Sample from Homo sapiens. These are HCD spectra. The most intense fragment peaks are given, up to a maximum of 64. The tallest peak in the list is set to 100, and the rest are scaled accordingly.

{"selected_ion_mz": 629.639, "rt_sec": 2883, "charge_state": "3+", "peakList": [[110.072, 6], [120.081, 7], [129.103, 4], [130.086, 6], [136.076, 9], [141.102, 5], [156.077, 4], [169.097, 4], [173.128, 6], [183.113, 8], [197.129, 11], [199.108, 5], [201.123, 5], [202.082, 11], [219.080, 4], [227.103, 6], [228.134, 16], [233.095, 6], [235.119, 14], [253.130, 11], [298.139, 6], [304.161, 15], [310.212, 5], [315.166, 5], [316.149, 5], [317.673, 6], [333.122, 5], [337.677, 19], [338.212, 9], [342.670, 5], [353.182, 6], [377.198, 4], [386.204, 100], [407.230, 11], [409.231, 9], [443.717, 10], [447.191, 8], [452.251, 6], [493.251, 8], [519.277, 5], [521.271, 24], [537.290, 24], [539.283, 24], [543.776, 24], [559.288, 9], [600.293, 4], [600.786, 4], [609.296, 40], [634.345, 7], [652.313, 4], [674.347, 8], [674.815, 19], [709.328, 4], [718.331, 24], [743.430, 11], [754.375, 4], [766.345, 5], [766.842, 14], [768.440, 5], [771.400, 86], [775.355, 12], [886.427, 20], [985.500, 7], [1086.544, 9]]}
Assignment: [Gln->pyro-Glu]-QLLNSMMTVDPHQRPH (99%)
PTMs: cyclisation to pyroglutamate on the N-terminus; Elemental formula: C80H127N25O24S2; Calculated monoisotopic mass: 1885.8927 Da; Cleavages seen: 13 of 15; Protein: Serine/threonine-protein kinase 16 (STK16, O75716); Location: 267-282; Order not shown by the fragments: Q1-L3
Matched peaks: 156.077 y1, 253.130 y2, 409.231 y3, 537.290 y4, 674.347 y5, 337.677 y5++, 771.400 y6, 386.204 y6++, 886.427 y7, 443.717 y7++, 985.500 y8, 493.251 y8++, 1086.544 y9, 543.776 y9++, 609.296 y10++, 674.815 y11++, 718.331 y12++, 775.355 y13++, 452.251 b4, 539.283 b5, 235.119 y2-H2O, 519.277 y4-H2O, 754.375 y6-NH3, 600.293 y10-H2O++, 600.786 y10-NH3++, 709.328 y12-H2O++, 766.345 y13-H2O++, 766.842 y13-NH3++, 521.271 b5-H2O, 652.313 b6-H2O, 197.129 a2, 310.212 a3, 173.128 int. TV-CO, 183.113 int. TV-H2O, 201.123 int. TV, 202.082 int. NS, 219.080 int. SM, 228.134 int. LN, 233.095 int. MT, 298.139 int. TVD-H2O, 315.166 int. LNS, 316.149 int. TVD, 333.122 int. NSM, 447.191 int. MTVD, 110.072 imm(H)